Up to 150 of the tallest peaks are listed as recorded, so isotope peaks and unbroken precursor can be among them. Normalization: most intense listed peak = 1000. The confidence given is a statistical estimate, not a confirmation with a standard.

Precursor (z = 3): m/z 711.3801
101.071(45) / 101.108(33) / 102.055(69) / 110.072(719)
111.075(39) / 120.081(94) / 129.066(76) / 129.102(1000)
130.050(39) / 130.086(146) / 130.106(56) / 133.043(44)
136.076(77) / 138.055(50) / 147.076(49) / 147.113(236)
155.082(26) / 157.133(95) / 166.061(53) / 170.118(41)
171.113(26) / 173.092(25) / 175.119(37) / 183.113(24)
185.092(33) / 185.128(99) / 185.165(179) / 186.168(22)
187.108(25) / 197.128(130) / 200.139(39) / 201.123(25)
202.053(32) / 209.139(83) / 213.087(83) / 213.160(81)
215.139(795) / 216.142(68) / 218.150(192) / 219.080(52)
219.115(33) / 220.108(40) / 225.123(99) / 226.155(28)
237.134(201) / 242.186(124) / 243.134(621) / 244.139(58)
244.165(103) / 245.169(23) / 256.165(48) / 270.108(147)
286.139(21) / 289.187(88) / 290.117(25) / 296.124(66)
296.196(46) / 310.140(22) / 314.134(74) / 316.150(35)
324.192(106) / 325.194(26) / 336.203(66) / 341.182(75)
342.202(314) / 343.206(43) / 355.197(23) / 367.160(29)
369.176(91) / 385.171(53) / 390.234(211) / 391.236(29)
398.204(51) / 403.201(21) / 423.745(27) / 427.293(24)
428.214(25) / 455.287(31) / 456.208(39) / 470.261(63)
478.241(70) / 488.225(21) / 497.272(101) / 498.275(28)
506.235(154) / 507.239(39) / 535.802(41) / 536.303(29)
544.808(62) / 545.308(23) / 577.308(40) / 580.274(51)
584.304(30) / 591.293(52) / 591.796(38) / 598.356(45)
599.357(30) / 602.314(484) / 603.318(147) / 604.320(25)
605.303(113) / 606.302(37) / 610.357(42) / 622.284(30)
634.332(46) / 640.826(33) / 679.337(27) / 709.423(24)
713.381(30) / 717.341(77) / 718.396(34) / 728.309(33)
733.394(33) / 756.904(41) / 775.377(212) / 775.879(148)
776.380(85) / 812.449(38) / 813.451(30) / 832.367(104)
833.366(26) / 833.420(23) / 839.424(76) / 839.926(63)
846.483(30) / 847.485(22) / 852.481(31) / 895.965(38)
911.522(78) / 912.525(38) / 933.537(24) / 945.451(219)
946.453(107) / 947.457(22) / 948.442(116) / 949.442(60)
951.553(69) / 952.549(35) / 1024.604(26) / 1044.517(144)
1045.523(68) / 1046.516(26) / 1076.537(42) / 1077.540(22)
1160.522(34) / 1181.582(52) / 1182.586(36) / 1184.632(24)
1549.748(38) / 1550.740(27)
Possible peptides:
1. EIVIKPGDVHVLDDPDTAAK - 0.99
Modified residues: none
Chemical formula: C94H154N24O32
Bond coverage: 15 of 19
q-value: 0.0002
Peak labels: 101.108 Imm-K, 102.055 a1, 110.072 Imm-H, 111.075 Imm-H isotope, 129.102 y1-H2O, 130.086 y1-NH3, 130.106 y1-H2O isotope, 147.113 y1, 155.082 int. PG, 173.092 int. TA, 185.092 int. DP-CO, 185.165 int. IV-CO, 186.168 int. IV-CO isotope, 187.108 y4-NH3++, 200.139 y2-H2O, 201.123 y2-NH3, 209.139 int. VH-CO, 213.087 int. DP, 213.160 int. IV, 215.139 a2, 216.142 a2 isotope, 218.150 y2, 225.123 b2-H2O, 226.155 int. KP, 237.134 int. VH, 242.186 int. IK, 243.134 b2, 244.139 b2 isotope, 270.108 int. PGD, 289.187 y3, 296.124 int. PDT-H2O, 314.134 int. PDT, 324.192 b3-H2O, 325.194 b3-H2O isotope, 336.203 int. VHV, 342.202 b3, 343.206 b3 isotope, 369.176 int. PGDV, 385.171 int. PDTA, 390.234 y4, 391.236 y4 isotope, 398.204 int. KPGD, 427.293 a4, 455.287 b4, 456.208 int. PDTAA, 506.235 int. PGDVH, 507.239 int. PGDVH isotope, 535.802 b10-H2O++, 536.303 b10-H2O++ isotope, 544.808 b10++, 545.308 b10++ isotope, 584.304 y6-H2O, 591.293 y11++, 591.796 y11++ isotope, 602.314 y6, 603.318 y6 isotope, 604.320 y6 2nd isotope, 605.303 int. PGDVHV, 606.302 int. PGDVHV isotope, 640.826 y12++, 717.341 y7, 756.904 b14-H2O++, 775.377 y15++, 775.879 y15++ isotope, 776.380 y15++ 2nd isotope, 832.367 y8, 833.366 y8 isotope, 839.424 y16++, 839.926 y16++ isotope, 852.481 b8, 895.965 y17++, 933.537 b9-H2O, 945.451 y9, 946.453 y9 isotope, 947.457 y9 2nd isotope, 951.553 b9, 952.549 b9 isotope, 1044.517 y10, 1045.523 y10 isotope, 1181.582 y11, 1182.586 y11 isotope, 1549.748 y15, 1550.740 y15 isotope

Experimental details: In terms of species, the sample is from Synechococcus elongatus PCC 7942 = FACHB-805. Sample conditions: strain: PCC 7942; material: isolated thylakoid membranes; genotype: wild type; medium: BG11; treatment: growth light (40 µmol photons m-2 s-1); time: 14 days. The protein sample was treated with trypsin for digestion. Instrument: Q Exactive.